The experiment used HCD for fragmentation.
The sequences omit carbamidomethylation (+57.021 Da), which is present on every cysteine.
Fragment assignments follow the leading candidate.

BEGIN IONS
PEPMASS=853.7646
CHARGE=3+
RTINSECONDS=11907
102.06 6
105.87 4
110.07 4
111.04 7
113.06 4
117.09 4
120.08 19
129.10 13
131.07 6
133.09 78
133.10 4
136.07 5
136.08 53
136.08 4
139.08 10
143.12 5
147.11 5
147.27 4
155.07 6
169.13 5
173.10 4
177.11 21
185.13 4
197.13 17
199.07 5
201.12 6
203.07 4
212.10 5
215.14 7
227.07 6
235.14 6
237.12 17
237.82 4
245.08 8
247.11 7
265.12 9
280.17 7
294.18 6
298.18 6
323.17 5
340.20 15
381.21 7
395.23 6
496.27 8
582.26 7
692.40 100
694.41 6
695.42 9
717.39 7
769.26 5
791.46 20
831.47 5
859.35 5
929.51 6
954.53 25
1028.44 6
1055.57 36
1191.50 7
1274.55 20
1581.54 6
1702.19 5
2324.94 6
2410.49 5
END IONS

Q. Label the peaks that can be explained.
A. {"y1": 147.11, "y2": 294.18, "y3": 395.23, "y4": 496.27, "y5^2": 298.18, "y6": 692.40, "y7": 791.46, "y8": 954.53, "y9": 1055.57, "b2": 245.08, "b9": 1028.44, "b10": 1191.50, "y1-18": 129.10, "b2-18": 227.07, "b7-18": 769.26, "b11-18": 1274.55, "a1": 102.06, "int VP-28": 169.13, "int VP": 197.13, "int VT": 201.12, "int DS": 203.07, "int PN": 212.10, "int TL": 215.14, "int YT-28": 237.12, "int YT-18": 247.11, "int YT": 265.12, "int PNK": 340.20, "int PNKLYT": 717.39, "imm. F": 120.08, "imm. Y": 136.08}

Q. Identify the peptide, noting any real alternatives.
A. EDEDSPNKLYTLVTYVPVTTFK (0.99)

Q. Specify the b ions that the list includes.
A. b2, b9 and b10.

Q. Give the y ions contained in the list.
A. y1, y2, y3, y4, y5, y6, y7, y8 and y9.

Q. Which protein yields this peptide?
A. Large ribosomal subunit protein eL31 (RPL31, P62899), residues 94 to 115.

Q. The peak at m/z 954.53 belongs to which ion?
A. Ion: y8. m/z: 954.53. Corresponds to the last 8 residues (YVPVTTFK), charge 1+.